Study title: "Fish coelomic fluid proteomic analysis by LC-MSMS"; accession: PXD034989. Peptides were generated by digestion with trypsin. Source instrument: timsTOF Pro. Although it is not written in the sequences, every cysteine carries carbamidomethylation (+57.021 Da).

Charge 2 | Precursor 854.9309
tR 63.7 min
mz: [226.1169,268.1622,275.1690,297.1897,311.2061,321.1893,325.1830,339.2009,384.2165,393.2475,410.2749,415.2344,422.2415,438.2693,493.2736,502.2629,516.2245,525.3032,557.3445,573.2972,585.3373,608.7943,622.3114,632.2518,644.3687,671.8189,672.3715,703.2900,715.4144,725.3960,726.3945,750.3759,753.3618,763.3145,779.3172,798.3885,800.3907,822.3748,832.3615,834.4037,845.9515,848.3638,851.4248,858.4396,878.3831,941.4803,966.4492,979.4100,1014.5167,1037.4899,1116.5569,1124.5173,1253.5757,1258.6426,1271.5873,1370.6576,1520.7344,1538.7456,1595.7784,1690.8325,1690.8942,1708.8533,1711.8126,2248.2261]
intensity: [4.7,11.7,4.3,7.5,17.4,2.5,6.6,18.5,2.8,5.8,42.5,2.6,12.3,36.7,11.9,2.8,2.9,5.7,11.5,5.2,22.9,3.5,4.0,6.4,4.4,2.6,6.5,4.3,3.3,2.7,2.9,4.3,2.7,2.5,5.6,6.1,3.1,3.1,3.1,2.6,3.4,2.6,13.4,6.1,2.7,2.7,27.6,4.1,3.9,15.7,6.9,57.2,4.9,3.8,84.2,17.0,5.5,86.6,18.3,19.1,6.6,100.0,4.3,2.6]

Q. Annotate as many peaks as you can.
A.
1708.8533 precursor
1538.7456 y14
1271.5873 y11
1124.5173 y10
410.2749 a5
438.2693 b5
966.4492 y8
585.3373 b6
339.2009 b4
1595.7784 y15
311.2061 a4
1370.6576 y12
1037.4899 y9
851.4248 y7
422.2415 y3
493.2736 y4
268.1622 b3
557.3445 a6
672.3715 b7
858.4396 b9
798.3885 y15 2+
1520.7344 y14-H2O
573.2972 internal PAVFSA
1253.5757 y11-H2O
226.1169 internal GPA
750.3759 y6
275.1690 y2
622.3114 y5
502.2629 internal PAVFS
941.4803 b10-H2O
725.3960 b8-H2O
415.2344 internal PAVF
834.4037 y7-NH3
321.1893 b4-H2O

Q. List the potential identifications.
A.
  LGPAVFSADTQEAFQK, 99%